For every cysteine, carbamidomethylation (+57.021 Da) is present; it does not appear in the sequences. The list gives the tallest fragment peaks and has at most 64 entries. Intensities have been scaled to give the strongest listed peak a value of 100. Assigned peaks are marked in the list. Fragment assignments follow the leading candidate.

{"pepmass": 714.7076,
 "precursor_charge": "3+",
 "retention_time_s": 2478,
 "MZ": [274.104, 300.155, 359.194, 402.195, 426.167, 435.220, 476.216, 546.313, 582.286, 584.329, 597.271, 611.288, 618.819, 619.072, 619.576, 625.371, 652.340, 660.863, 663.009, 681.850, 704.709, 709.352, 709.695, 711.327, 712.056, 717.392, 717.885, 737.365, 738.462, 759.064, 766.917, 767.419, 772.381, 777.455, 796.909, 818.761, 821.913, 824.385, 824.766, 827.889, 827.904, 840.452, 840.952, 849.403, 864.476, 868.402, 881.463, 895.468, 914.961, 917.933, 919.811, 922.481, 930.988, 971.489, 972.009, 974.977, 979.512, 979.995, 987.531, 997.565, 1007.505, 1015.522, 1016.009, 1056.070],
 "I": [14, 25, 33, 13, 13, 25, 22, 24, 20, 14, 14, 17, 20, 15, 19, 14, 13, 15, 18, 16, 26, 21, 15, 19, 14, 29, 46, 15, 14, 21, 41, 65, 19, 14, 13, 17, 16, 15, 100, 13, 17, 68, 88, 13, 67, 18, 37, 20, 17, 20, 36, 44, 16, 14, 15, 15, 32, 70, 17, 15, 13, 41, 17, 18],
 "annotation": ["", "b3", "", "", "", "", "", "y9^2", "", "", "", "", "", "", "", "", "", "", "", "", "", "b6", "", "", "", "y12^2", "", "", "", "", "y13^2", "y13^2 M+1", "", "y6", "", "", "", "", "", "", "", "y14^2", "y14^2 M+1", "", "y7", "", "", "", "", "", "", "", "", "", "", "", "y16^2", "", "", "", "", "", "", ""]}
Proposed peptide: LADYFVNDLNISYEIKPK
Certainty: high
Modifications: none
Elemental formula: C100H152N22O30
Calculated monoisotopic mass: 2141.1045 Da
Mass error: -1.6 ppm
Explained intensity: 29%
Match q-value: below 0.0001
Observed mass: 2141.101 Da

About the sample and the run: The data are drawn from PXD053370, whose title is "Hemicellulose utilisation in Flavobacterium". The sample derives from Flavobacterium sp. F52. Conditions of this sample: strain: DSM2064 (UW101); material: whole cells; medium: minimal A medium with xyloglucan. The sample was digested using trypsin. The mass spectrometer used for acquisition was Orbitrap Fusion.